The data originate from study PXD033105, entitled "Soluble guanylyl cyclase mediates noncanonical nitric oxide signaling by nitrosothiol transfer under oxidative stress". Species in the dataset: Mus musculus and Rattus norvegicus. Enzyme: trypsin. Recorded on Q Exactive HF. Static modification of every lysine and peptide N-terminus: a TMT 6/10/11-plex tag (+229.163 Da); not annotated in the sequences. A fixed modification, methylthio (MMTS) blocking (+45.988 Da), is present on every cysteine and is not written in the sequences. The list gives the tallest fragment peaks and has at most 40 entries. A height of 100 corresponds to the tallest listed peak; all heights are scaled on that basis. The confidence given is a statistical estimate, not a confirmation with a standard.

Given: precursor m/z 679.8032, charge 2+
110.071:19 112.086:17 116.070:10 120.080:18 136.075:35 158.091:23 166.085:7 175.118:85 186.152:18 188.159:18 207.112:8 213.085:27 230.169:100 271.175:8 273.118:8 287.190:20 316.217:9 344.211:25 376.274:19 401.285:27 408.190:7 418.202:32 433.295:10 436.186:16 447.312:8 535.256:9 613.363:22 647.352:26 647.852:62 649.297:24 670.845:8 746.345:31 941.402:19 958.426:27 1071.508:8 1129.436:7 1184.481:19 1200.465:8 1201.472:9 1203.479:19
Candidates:
  GCVNYEGADR | firm
Mods: only the fixed ones; Chemical formula: C52[13C]4H88N15[15N]O19S2; Monoisotopic mass: 1357.5958 Da; Share of listed intensity explained: 47%; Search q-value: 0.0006; Precursor neutral mass: 1357.592 Da
Fragment ions:
112.086 → immonium R-NH3
136.075 → immonium Y
158.091 → y1-NH3
175.118 → y1
230.169 → cleaved tag
273.118 → y2-NH3
287.190 → b1
408.190 → a2
418.202 → y4
436.186 → b2
535.256 → b3
649.297 → b4
941.402 → b6
1184.481 → b9
Likely interfering peptide: NEGSEPDLIR/2 at m/z 679.86, with y3 401.285, y5 613.363, b5 746.345, b7 958.426, b8 1071.508